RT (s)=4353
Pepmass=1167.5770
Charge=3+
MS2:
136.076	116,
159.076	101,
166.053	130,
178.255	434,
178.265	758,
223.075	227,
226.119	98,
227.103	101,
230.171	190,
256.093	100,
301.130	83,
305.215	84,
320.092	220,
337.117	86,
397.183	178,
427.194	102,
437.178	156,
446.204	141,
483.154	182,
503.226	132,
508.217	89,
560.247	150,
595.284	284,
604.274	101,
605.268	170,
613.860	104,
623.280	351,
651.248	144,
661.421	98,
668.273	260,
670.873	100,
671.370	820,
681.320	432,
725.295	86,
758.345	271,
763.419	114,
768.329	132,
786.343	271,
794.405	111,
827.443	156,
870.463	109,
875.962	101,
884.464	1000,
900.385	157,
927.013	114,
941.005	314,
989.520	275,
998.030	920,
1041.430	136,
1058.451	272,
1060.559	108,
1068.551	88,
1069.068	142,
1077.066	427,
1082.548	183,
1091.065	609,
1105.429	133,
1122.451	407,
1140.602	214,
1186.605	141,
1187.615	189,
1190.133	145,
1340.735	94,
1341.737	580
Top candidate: (+304.21)-TC(+57.02)DIK(+304.21)DPSQNINWVVPEGGGGPAYNGM(+15.99)
P(correct): 99%
Calculated mass: 3499.6997 Da
Backbone bonds with an ion: 17 of 26
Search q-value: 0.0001
Protein: Electron transfer flavoprotein-ubiquinone oxidoreductase, mitochondrial (Etfdh, Q921G7)
Residues: 590-616
Organism: Mus musculus
Peak annotations: 166.053 [y1], 223.075 [y2], 337.117 [y3], 668.273 [y6], 725.295 [y7], 1122.451 [y12], 681.320 [b3], 794.405 [b4], 613.860 [b5^2], 1341.737 [b6], 671.370 [b6^2], 763.419 [b8^2], 827.443 [b9^2], 884.464 [b10^2], 941.005 [b11^2], 998.030 [b12^2], 1091.065 [b13^2], 1140.602 [b14^2], 1190.133 [b15^2], 159.076 [y2-CH4SO], 320.092 [y3-NH3], 483.154 [y4-NH3], 604.274 [y6-CH4SO], 651.248 [y6-NH3], 1058.451 [y12-CH4SO], 1105.429 [y12-NH3], 989.520 [b12-NH3^2], 1082.548 [b13-NH3^2], 226.119 [int(GPA)], 227.103 [int(PE)], 301.130 [int(NW)], 427.194 [int(PSQN)], 446.204 [int(PAYN)], 503.226 [int(PAYNG)], 661.421 [int(DIK(+304.21))], 136.076 [imm. Y], 305.215 [cleaved tag]

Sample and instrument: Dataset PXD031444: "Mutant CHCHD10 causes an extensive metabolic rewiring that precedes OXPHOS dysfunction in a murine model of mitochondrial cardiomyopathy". The sample was taken from Mus musculus. Recorded for this sample: material: heart. Enzyme used for proteolysis: trypsin. Measured on Orbitrap Fusion Lumos (HCD).